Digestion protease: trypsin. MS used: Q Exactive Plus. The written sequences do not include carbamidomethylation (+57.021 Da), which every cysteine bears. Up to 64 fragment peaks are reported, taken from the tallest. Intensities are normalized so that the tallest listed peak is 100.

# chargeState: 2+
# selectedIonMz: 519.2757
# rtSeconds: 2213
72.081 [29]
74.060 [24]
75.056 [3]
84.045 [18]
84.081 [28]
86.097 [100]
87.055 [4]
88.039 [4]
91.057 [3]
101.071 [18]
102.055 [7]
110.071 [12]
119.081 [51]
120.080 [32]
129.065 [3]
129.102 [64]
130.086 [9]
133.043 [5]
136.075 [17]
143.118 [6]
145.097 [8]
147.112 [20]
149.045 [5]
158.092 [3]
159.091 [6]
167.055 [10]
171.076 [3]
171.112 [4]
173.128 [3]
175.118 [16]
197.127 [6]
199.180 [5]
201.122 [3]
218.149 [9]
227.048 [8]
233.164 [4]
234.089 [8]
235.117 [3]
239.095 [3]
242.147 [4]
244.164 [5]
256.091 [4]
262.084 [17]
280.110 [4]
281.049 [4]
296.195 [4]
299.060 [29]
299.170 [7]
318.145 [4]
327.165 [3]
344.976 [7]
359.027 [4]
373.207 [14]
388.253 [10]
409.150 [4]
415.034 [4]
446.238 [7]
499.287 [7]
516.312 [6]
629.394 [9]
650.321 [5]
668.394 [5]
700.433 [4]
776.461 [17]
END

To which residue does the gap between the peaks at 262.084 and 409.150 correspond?
The difference is 147.066, which corresponds to phenylalanine (F), residue mass 147.068.

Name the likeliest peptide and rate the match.
TCFIQGIAK (confident)

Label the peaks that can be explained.
y1 = 147.11 | y2 = 218.15 | y4 = 388.25 | y5 = 516.31 | y6 = 629.39 | y7 = 776.46 | b2 = 262.08 | b3 = 409.15 | y1-H2O = 129.10 | y1-NH3 = 130.09 | y2-NH3 = 201.12 | y5-NH3 = 499.29 | a1 = 74.06 | a2 = 234.09 | int. GIA = 242.15 | int. IQG = 299.17 | int. FIQG = 446.24 | Imm-Q-NH3 = 84.05 | Imm-K-NH3 = 84.08 | Imm-L/I = 86.10 | Imm-Q = 101.07 | Imm-F = 120.08 | Imm-C(cam) = 133.04